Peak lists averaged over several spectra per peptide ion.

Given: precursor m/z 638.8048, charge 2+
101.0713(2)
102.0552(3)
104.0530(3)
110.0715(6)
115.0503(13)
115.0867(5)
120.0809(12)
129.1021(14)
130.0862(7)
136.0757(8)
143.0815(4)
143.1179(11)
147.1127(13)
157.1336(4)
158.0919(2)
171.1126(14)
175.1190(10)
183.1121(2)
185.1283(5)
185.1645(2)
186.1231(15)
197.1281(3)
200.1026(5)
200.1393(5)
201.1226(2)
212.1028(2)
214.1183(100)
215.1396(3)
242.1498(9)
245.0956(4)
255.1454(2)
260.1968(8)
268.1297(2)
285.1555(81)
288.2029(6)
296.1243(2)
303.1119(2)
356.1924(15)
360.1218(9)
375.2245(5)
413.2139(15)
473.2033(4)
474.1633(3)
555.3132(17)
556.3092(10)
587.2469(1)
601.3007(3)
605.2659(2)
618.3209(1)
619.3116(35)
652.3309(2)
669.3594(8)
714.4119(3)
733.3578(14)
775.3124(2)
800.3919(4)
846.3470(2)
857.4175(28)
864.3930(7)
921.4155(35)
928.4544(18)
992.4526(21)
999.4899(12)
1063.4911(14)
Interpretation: (carb)-AVAAGMNPM(ox)DLK, probability 98%
Molecular formula: C52H89N15O18S2; Theoretical neutral mass: 1275.5951 Da; Explained intensity: 86%
Peak identities: 214.1183: b2 | 285.1555: b3 | 921.4155: y8 | 619.3116: y5 | 857.4175: y8-CH4SO | 992.4526: y9 | 928.4544: y9-CH4SO | 555.3132: y5-CH4SO | 413.2139: b5 | 186.1231: a2 | 356.1924: b4 | 129.1021: y1-H2O | 733.3578: y6 | 171.1126: VA internal | 1063.4911: y10 | 147.1127: y1 | 115.0503: b1 | 999.4899: y10-CH4SO | 143.1179: VA-CO internal | 556.3092: y5-CH4SO isotope | 360.1218: PM(ox)D internal | 242.1498: VAA internal | 260.1968: y2 | 669.3594: y6-CH4SO | 864.3930: y7 | 130.0862: y1-NH3 | 115.0867: AA-CO internal | 375.2245: y3 | 200.1026: AAG internal | 143.0815: AA internal | 473.2033: PM(ox)DL internal | 800.3919: y7-CH4SO | 245.0956: PM(ox) internal | 104.0530: imm M | 601.3007: y5-H2O | 474.1633: NPM(ox)D internal | 212.1028: NP internal | 303.1119: GMN internal

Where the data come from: Source species: Escherichia coli. These are HCD spectra.